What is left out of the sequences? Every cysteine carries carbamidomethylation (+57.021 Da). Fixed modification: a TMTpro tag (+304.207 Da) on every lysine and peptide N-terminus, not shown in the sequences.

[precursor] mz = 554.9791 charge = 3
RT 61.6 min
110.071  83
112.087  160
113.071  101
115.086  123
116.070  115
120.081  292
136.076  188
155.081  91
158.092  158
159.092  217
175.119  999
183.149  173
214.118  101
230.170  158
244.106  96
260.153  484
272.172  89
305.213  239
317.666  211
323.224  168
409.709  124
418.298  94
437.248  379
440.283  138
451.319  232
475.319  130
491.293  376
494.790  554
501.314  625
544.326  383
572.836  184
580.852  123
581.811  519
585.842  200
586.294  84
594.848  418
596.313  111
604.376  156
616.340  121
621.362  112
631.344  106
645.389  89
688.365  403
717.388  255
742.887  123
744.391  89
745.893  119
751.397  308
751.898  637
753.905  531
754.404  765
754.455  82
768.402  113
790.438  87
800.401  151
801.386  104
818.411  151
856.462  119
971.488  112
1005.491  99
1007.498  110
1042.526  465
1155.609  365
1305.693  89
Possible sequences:
1. WIADRTDVNIR | 0.99
Elemental formula: C67[13C]7H120N20[15N]2O21; Explained intensity: 40%; Source protein: Dolichyl-diphosphooligosaccharide--protein glycosyltransferase subunit MAGT1 (MAGT1, Q9H0U3); Protein positions: 169-179; Neutral mass: 1661.915 Da; Residues the ladder does not order: A3-D4
Labelled peaks: y1 at 175.119; y4 at 501.314; y5 at 616.340; y6 at 717.388; y7(2+) at 437.248; b1 at 491.293; b2 at 604.376; b4 at 790.438; b7(2+) at 581.811; b8(2+) at 631.344; b9(2+) at 688.365; y1-NH3 at 158.092; y7-NH3 at 856.462; y8-NH3 at 971.488; y9-NH3 at 1042.526; y10-NH3 at 1155.609; immonium R-NH3 at 112.087; immonium W at 159.092; intact tag at 305.213

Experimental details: The sample was prepared from Homo sapiens. Cleavage enzyme: trypsin. Instrument: Orbitrap Exploris 480, HCD.